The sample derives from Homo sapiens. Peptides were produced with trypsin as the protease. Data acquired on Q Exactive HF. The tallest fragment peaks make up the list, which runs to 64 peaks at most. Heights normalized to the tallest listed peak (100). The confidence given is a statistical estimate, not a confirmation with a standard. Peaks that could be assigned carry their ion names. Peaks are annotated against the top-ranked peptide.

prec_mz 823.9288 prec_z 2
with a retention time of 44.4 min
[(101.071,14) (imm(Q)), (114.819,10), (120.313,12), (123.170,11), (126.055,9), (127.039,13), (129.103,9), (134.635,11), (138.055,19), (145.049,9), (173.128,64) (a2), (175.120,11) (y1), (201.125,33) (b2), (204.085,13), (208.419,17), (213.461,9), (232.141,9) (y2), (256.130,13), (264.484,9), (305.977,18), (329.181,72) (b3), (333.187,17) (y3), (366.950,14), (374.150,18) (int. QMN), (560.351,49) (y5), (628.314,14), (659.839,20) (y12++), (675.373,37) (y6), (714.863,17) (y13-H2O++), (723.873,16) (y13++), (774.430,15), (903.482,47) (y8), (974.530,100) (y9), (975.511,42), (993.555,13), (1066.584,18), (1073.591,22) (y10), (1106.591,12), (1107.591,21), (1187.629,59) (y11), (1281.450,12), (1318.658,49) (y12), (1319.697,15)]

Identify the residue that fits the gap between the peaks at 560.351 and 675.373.
Gap of 115.022 observed, consistent with residue mass 115.027 for aspartate (D).

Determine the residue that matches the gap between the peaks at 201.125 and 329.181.
The gap equals 128.056 and corresponds to glutamine (Q), which has a residue mass of 128.059.

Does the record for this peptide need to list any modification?
No modifications to list.

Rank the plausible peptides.
SIQMNVAEVDKVTGR [very high]

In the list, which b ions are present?
b2 and b3.

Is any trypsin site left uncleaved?
Cleavage was missed after K11, for a total of 1.

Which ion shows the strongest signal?
m/z 974.530 is y9: the last 9 residues (AEVDKVTGR), charge 1+.